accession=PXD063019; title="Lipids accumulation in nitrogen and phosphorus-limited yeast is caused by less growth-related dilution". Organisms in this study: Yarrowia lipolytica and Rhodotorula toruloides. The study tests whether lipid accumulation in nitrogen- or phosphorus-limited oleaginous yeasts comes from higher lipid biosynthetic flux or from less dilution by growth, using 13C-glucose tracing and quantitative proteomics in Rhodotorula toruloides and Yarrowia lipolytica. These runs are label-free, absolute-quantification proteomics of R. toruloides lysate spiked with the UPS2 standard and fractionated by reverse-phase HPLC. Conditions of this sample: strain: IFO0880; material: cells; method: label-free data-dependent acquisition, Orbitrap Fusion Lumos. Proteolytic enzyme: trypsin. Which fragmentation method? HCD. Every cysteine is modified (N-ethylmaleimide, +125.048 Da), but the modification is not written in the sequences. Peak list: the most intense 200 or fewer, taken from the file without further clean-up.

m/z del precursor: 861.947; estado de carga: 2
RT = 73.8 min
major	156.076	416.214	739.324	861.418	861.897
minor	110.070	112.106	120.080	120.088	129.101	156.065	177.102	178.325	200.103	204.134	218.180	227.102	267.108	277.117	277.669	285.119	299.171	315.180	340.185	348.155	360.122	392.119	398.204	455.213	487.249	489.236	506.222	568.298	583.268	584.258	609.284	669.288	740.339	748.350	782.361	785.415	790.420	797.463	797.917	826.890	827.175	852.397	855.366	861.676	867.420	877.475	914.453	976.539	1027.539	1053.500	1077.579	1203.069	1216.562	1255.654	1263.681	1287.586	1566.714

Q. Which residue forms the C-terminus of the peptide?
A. K, that is, lysine.

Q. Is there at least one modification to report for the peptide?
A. Yes, the peptide carries deamidation on N15.

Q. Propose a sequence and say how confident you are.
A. GAPEIDILEGQIAPN[Deamidated]GK
Confidence: 98%
Could also be: none

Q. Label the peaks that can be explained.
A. y1-H2O (129.10) | y2 (204.13) | y4-H2O (398.20) | y4 (416.21) | y5 (487.25) | b6 (583.27) | y8 (785.42) | y15++ (797.92) | y9 (914.45) | y10 (1027.54) | y12 (1255.65)

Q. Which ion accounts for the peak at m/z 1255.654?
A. The ion y12 accounts for m/z 1255.654: the last 12 residues (DILEGQIAPNGK), charge 1+.

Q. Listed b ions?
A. b6.

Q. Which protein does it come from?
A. Glycoside hydrolase family 16 protein (Rt10032_c02g1056, A0A511K9N0, Rhodotorula toruloides), residues 465 to 481; number of other genes with the same peptide: 3.

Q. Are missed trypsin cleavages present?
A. Missed sites: 0.